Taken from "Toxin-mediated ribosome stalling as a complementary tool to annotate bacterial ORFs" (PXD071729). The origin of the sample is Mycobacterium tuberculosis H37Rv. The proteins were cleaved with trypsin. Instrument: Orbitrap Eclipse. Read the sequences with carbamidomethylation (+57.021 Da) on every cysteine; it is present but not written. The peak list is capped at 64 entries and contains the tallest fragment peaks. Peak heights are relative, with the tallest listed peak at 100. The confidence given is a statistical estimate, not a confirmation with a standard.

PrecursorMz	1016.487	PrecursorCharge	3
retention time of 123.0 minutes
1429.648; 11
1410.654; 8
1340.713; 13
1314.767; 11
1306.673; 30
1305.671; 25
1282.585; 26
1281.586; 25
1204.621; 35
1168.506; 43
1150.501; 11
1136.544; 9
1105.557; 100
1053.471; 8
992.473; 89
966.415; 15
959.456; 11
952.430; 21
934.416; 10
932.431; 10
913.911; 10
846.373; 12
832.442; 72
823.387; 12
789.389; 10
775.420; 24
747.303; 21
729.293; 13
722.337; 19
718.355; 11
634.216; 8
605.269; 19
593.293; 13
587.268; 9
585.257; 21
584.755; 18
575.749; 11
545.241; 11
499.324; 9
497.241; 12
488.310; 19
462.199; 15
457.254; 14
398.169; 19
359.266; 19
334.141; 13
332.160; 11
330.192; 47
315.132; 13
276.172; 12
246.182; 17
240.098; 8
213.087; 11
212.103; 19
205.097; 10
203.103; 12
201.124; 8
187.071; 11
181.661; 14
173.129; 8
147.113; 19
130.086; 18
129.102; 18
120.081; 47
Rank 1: TTFKDETETDLFGEQTVLCGGTEELVK - 0.99
Modifications: only the fixed ones; Molecular formula: C131H207N31O50S; Calculated monoisotopic mass: 3046.4329 Da; Explained intensity: 72%; Bonds covered: 18 of 26; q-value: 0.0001; Source protein: Ketol-acid reductoisomerase (NADP(+)) (ilvC, P9WKJ7); Location: 183-209; Species: Mycobacterium tuberculosis; Neutral mass: 3046.439 Da
Assigned peaks: 120.081 immonium F, 129.102 y1-H2O, 130.086 y1-NH3, 147.113 y1, 173.129 int. TV-CO, 187.071 int. GE, 201.124 int. TV, 203.103 b2, 205.097 int. FG, 246.182 y2, 276.172 int. FK, 315.132 int. GEQ, 332.160 b3-H2O, 334.141 int. FGE, 359.266 y3, 462.199 int. FGEQ, 488.310 y4, 575.749 b10-H2O++, 584.755 b10++, 585.257 b10++ isotope, 593.293 b5, 722.337 b6, 775.420 y7, 823.387 b7, 832.442 y8, 913.911 b16-NH3++, 934.416 b8-H2O, 952.430 b8, 992.473 y9, 1053.471 b9, 1105.557 y10, 1150.501 b10-H2O, 1168.506 b10, 1204.621 y11, 1281.586 b11, 1282.585 b11 isotope, 1305.671 y12, 1306.673 y12 isotope, 1410.654 b12-H2O